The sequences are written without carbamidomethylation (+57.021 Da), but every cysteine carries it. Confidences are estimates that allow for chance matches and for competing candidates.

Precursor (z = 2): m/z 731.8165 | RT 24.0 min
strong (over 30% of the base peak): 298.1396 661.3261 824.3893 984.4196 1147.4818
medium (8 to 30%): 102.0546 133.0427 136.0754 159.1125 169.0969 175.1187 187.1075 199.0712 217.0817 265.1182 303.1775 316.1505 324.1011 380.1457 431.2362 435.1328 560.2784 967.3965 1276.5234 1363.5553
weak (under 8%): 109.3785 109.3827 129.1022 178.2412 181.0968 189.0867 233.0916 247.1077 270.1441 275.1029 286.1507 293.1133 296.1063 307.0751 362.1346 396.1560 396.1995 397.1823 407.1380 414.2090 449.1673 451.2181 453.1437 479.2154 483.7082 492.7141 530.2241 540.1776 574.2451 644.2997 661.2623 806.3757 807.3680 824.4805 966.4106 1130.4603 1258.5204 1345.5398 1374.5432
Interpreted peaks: y1 +R 175.1187; y2 +Q 303.1775; y3 +Q 431.2362; y4 +E 560.2784; y5 +T 661.3261; y6 +Y 824.3893; y7 +C 984.4196; y7^2 492.7141; y8 +Y 1147.4818; y8^2 574.2451; y9 +E 1276.5234; y10 +S 1363.5553; b2 +VS 187.1075; b3 +E 316.1505; b4 +Y 479.2154; y2-NH3 286.1507; y3-NH3 414.2090; y5-NH3 644.2997; y6-H2O 806.3757; y6-NH3 807.3680; y7-H2O 966.4106; y7-NH3 967.3965; y7-H2O^2 483.7082; y8-NH3 1130.4603; y9-H2O 1258.5204; y10-H2O 1345.5398; b2-H2O 169.0969; b3-H2O 298.1396; a2 159.1125; a4 451.2181; internal SE-CO 189.0867; internal SE-H2O 199.0712; internal SE 217.0817; internal YT-H2O 247.1077; internal YT 265.1182; internal EY-H2O 275.1029; internal EY 293.1133; internal YC-CO 296.1063; internal YC 324.1011; internal SEY-H2O 362.1346; internal SEY 380.1457; internal EYC-H2O 435.1328; internal EYC 453.1437; internal SEYC 540.1776; imm. E 102.0546; imm. C(cam) 133.0427; imm. Y 136.0754
Possible sequences:
1) VSEYCYTEQQR: very high
Modifications: only the fixed ones
Chemical formula: C61H91N17O23S
Calculated monoisotopic mass: 1461.6194 Da
Share of listed intensity explained: 94%
Bonds covered: 10 of 10
Organism: Prevotella intermedia
Precursor neutral mass: 1461.618 Da
Order taken from the database: none

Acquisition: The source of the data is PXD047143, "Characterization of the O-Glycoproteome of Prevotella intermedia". The specimen is from Prevotella intermedia ATCC 25611 = DSM 20706. Sample conditions: strain: ATCC 25611. Digestion: trypsin. These are HCD spectra acquired on Orbitrap Fusion Lumos.